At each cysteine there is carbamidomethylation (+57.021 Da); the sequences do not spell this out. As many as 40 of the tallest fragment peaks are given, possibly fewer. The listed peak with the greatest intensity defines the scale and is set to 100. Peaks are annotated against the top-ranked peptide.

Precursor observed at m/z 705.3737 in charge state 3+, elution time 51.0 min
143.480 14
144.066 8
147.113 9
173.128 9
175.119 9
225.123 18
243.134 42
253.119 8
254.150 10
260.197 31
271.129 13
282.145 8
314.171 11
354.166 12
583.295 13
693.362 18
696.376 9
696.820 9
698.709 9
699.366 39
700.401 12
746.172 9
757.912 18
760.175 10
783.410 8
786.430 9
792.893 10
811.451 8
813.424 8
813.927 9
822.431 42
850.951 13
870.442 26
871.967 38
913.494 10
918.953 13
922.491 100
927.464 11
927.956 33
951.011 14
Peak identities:
| m/z | ion |
|---|---|
| 147.113 | y1 |
| 260.197 | y2 |
| 700.401 | y12++ |
| 757.912 | y13++ |
| 822.431 | y14++ |
| 871.967 | y15++ |
| 922.491 | y16++ |
| 271.129 | b2 |
| 870.442 | b15++ |
| 927.956 | b16++ |
| 813.424 | y14-H2O++ |
| 813.927 | y14-NH3++ |
| 913.494 | y16-H2O++ |
| 253.119 | b2-H2O |
| 354.166 | b3-H2O |
| 918.953 | b16-H2O++ |
| 144.066 | a1 |
| 243.134 | a2 |
| 699.366 | precursor-H2O+++ |
Peptide: (ac)-EVTVEDLDEKRAQIADLK
P(correct): 0.30

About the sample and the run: The analysed material came from Caenorhabditis elegans. Experimental condition: treatment: BS3 cross-linking; dose: 0.5 mM BS3; extract: in-gel trypsin digest of cross-linked bands. The proteins were cleaved with trypsin. Measurements were performed with Orbitrap Ascend as the instrument.